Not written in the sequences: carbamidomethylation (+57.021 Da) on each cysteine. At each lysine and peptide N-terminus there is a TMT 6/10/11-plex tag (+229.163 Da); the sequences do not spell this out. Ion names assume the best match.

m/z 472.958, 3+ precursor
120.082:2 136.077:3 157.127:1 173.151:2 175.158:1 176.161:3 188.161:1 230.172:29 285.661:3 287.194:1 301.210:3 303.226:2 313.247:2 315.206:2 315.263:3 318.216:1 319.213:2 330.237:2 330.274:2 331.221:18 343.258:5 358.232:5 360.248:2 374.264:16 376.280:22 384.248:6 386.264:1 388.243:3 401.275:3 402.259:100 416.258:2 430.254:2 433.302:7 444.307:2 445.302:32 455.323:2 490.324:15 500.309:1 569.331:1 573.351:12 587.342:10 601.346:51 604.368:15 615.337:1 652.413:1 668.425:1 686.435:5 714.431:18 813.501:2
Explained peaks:
y1 +K	376.280
y2 +G	433.302
y3 +G	490.324
y4 +N	604.368
b1 +I	343.258
b3 +EE	601.346
b4 +I	714.431
b5 +V	813.501
y4-NH3	587.342
a1	315.263
a2	444.307
a3	573.351
a4	686.435
tag ion	230.172
Plausible peptides:
1. IEEIVNGGK	secure
Modified residues: only the fixed ones
Chemical formula: C57[13C]8H111N13[15N]2O19
Theoretical neutral mass: 1415.8390 Da
Explained intensity: 46%
Backbone bonds with an ion: 7 of 8
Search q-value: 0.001
Measured neutral mass: 1415.852 Da
Residues whose order the peaks leave open: none

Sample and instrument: Sampled organism(s): Desulfitobacterium hafniense DCB-2. Conditions of this sample: strain: DCB-2; material: cells; extract: OFF-Gel peptide fraction; fraction: 02. Proteolysis was carried out with trypsin. Fragmentation: HCD; instrument: Orbitrap Fusion Lumos.